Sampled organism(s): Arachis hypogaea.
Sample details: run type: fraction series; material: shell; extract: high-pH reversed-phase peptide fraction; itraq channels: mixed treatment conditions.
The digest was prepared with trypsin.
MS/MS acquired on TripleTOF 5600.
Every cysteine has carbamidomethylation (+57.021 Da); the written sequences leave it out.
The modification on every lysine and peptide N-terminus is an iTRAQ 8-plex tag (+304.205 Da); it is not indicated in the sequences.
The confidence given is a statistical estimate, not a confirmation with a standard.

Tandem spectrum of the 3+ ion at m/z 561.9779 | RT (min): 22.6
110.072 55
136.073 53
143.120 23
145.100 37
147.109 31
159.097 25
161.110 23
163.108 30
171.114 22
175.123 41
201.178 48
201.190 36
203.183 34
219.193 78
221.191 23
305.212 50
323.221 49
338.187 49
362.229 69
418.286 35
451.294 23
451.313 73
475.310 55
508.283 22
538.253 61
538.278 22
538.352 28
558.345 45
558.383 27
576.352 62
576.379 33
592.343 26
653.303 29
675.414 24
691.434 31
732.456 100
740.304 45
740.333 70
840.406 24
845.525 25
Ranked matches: {"GITVGIVSN(+0.98)AEYR": "near certain"}
PTMs: deamidation on N9; Molecular formula: C67[13C]7H122N19[15N]O24; Theoretical neutral mass: 1682.9146 Da; Explained intensity: 37%; Bonds covered: 9 of 12; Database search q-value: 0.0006; Order taken from the database: S8-N9, A10-E11, Y12-R13
Peaks accounted for:
110.072 55 n/a
136.073 53 immonium Y
143.120 23 n/a
145.100 37 n/a
147.109 31 n/a
159.097 25 n/a
161.110 23 n/a
163.108 30 n/a
171.114 22 n/a
175.123 41 n/a
201.178 48 n/a
201.190 36 n/a
203.183 34 n/a
219.193 78 n/a
221.191 23 n/a
305.212 50 n/a
323.221 49 n/a
338.187 49 y2+
362.229 69 b1+
418.286 35 n/a
451.294 23 n/a
451.313 73 n/a
475.310 55 b2+
508.283 22 n/a
538.253 61 y4+
538.278 22 n/a
538.352 28 n/a
558.345 45 b3-H2O+
558.383 27 n/a
576.352 62 b3+
576.379 33 n/a
592.343 26 n/a
653.303 29 n/a
675.414 24 b4+
691.434 31 n/a
732.456 100 b5+
740.304 45 n/a
740.333 70 y6+
840.406 24 n/a
845.525 25 b6+